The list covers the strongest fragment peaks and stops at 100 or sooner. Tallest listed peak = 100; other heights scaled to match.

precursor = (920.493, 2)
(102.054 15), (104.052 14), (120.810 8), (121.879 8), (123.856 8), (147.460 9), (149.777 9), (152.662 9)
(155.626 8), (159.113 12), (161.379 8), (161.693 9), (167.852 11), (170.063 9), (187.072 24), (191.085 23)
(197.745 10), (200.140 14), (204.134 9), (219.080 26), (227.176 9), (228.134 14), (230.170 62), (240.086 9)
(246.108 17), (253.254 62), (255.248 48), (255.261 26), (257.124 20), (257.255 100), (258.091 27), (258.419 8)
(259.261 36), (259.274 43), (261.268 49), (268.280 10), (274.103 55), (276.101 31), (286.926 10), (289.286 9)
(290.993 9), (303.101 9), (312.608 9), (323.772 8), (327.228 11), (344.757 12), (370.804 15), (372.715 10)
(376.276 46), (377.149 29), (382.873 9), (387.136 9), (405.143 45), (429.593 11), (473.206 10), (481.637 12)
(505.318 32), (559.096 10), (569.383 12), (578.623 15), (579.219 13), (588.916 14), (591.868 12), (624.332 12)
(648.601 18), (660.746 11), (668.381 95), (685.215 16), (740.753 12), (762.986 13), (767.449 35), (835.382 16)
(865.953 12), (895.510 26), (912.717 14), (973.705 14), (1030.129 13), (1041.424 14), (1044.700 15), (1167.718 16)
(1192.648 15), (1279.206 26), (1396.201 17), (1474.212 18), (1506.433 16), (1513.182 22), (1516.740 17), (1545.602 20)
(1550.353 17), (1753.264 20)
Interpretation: MSGEILSVQQVYEK(tmt) (prob. 99%)
Molecular formula: C78[13C]4H135N18[15N]O26S | Backbone bonds with an ion: 8 of 13 | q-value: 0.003 | Organism: Mytilus galloprovincialis | Neutral mass: 1838.971 Da
Labelled peaks:
y3	668.381
cleaved tag	230.170
internal SGE	274.103
y1	376.276
b4	405.143
y4	767.449
y2	505.318
b3	276.101
a4	377.149
b3-H2O	258.091
y5	895.510
b2	219.080
a2	191.085
E immonium	102.054
y8-NH3	1192.648
M immonium	104.052
b4-H2O	387.136

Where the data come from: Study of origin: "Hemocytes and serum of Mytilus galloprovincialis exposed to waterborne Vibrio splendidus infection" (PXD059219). The sample is from Mytilus galloprovincialis. The proteins underwent trypsin digestion. For these measurements the instrument was LTQ Orbitrap Elite.